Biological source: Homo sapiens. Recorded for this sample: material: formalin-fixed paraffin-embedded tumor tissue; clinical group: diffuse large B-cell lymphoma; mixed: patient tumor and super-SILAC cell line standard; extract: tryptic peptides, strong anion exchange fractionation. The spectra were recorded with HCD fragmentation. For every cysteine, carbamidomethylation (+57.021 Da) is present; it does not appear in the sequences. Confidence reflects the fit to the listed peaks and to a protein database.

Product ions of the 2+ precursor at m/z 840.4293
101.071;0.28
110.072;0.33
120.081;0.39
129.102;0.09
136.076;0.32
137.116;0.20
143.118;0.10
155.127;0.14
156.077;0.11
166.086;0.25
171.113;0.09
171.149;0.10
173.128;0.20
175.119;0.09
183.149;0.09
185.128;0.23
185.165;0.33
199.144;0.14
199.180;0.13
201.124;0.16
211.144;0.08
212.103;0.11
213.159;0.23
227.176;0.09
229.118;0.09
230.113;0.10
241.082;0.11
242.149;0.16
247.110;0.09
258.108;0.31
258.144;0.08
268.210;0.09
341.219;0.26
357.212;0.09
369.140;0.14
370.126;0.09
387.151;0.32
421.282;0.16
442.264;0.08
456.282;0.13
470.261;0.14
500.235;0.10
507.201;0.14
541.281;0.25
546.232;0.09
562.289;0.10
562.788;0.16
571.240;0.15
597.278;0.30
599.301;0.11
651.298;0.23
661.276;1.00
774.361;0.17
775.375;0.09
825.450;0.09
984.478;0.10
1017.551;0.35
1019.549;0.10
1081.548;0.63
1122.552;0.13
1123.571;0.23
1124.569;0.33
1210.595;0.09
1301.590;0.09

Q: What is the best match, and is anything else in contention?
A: VLQEEPPLLPGHM[+15.9949]GF
Assignment confidence: high

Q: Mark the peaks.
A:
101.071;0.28 Q immonium
110.072;0.33 H immonium
120.081;0.39 F immonium
129.102;0.09 none
136.076;0.32 none
137.116;0.20 none
143.118;0.10 none
155.127;0.14 none
156.077;0.11 none
166.086;0.25 y1
171.113;0.09 none
171.149;0.10 none
173.128;0.20 none
175.119;0.09 none
183.149;0.09 none
185.128;0.23 none
185.165;0.33 a2
199.144;0.14 none
199.180;0.13 none
201.124;0.16 none
211.144;0.08 none
212.103;0.11 none
213.159;0.23 b2
227.176;0.09 none
229.118;0.09 none
230.113;0.10 none
241.082;0.11 none
242.149;0.16 none
247.110;0.09 none
258.108;0.31 none
258.144;0.08 none
268.210;0.09 none
341.219;0.26 b3
357.212;0.09 none
369.140;0.14 internal QEE-H2O
370.126;0.09 none
387.151;0.32 internal QEE
421.282;0.16 internal PPLL
442.264;0.08 a4
456.282;0.13 none
470.261;0.14 b4
500.235;0.10 internal LQEE
507.201;0.14 y4
541.281;0.25 y10^2
546.232;0.09 none
562.289;0.10 none
562.788;0.16 none
571.240;0.15 none
597.278;0.30 y6-CH4SO
599.301;0.11 b5
651.298;0.23 none
661.276;1.00 y6
774.361;0.17 y7
775.375;0.09 none
825.450;0.09 none
984.478;0.10 none
1017.551;0.35 y10-CH4SO
1019.549;0.10 none
1081.548;0.63 y10
1122.552;0.13 none
1123.571;0.23 none
1124.569;0.33 none
1210.595;0.09 y11
1301.590;0.09 none

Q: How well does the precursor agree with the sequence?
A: Against the calculated m/z of 840.4267, the error is +3.1 ppm.

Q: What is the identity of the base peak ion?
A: m/z: 661.276 | Ion: y6 | Description: the last 6 residues (PGHMGF), charge 1+

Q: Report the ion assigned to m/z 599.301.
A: The peak at m/z 599.301 is the ion b5, which here means the first 5 residues (VLQEE), charge 1+.

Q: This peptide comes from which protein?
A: Dual specificity mitogen-activated protein kinase kinase 7 (MAP2K7, O14733), residues 335 to 349.